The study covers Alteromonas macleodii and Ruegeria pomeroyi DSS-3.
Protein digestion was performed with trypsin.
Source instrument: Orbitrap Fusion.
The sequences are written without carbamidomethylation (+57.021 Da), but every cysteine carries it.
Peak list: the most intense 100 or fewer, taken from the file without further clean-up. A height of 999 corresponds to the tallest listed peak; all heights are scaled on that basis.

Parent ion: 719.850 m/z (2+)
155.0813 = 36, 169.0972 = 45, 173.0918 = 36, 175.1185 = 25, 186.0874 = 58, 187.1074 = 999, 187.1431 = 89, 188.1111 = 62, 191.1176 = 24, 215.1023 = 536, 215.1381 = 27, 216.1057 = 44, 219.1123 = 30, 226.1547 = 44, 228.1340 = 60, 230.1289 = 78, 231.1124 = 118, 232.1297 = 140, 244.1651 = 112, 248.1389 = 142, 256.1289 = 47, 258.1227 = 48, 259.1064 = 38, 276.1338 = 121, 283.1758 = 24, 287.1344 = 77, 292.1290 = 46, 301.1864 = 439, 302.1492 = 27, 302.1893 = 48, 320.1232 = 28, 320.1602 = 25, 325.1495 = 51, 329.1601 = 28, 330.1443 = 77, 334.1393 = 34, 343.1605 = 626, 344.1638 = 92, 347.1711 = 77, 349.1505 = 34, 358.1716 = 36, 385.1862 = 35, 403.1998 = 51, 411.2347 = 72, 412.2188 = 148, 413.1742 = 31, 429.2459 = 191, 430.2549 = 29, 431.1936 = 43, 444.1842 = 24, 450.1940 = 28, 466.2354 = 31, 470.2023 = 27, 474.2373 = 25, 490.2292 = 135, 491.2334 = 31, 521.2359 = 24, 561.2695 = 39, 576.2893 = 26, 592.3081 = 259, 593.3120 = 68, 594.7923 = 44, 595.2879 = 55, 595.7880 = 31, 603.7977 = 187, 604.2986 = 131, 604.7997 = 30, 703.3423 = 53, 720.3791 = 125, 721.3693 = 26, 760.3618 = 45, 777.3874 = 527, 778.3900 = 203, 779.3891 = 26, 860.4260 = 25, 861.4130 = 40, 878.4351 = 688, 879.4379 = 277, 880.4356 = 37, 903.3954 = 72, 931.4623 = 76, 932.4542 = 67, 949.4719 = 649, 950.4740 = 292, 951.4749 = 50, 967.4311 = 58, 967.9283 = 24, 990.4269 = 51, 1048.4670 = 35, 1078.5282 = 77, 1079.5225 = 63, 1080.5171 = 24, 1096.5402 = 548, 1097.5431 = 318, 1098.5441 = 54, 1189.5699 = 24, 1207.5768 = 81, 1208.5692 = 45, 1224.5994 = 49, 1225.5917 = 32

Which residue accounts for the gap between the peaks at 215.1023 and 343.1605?
The interval measures 128.0582 and matches glutamine (Q), residue mass 128.0586.

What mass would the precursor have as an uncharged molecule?
With 1.00728 as the proton mass, (m/z − 1.00728) × 2 = 1437.685 Da.

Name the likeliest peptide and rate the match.
DVQFATGQYQGPK - 0.99

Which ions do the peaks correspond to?
244.17 y2, 301.19 y3, 429.25 y4, 592.31 y5, 777.39 y7, 878.44 y8, 949.47 y9, 1096.54 y10, 1224.60 y11, 215.10 b2, 343.16 b3, 490.23 b4, 561.27 b5, 226.15 y2-H2O, 283.18 y3-H2O, 411.23 y4-H2O, 412.22 y4-NH3, 703.34 y6-NH3, 760.36 y7-NH3, 860.43 y8-H2O, 861.41 y8-NH3, 931.46 y9-H2O, 932.45 y9-NH3, 466.24 y9-H2O^2, 1078.53 y10-H2O, 1207.58 y11-NH3, 603.80 y11-H2O^2, 325.15 b3-H2O, 187.11 a2, 155.08 int(GP), 173.09 int(AT), 186.09 int(GQ), 191.12 int(FA-CO), 219.11 int(FA), 228.13 int(VQ), 248.14 int(QF-CO), 276.13 int(QF), 287.13 int(TGQ), 292.13 int(QY), 302.15 int(FAT-H2O), 320.16 int(FAT), 347.17 int(QFA), 349.15 int(GQY), 358.17 int(ATGQ), 450.19 int(TGQY), 188.11 a2 isotope, 216.11 b2 isotope, 302.19 y3 isotope, 344.16 b3 isotope, 491.23 b4 isotope, 593.31 y5 isotope, 604.30 y11-H2O^2 isotope, 604.80 y11-H2O^2 2nd isotope, 778.39 y7 isotope, 779.39 y7 2nd isotope, 879.44 y8 isotope, 880.44 y8 2nd isotope, 950.47 y9 isotope, 951.47 y9 2nd isotope, 1079.52 y10-H2O isotope, 1080.52 y10-H2O 2nd isotope, 1097.54 y10 isotope, 1098.54 y10 2nd isotope

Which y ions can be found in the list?
y2, y3, y4, y5, y7, y8, y9, y10 and y11.

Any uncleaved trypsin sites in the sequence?
Missed cleavages: none.

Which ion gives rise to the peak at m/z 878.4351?
The peak at m/z 878.4351 is y8: the last 8 residues (TGQYQGPK), charge 1+.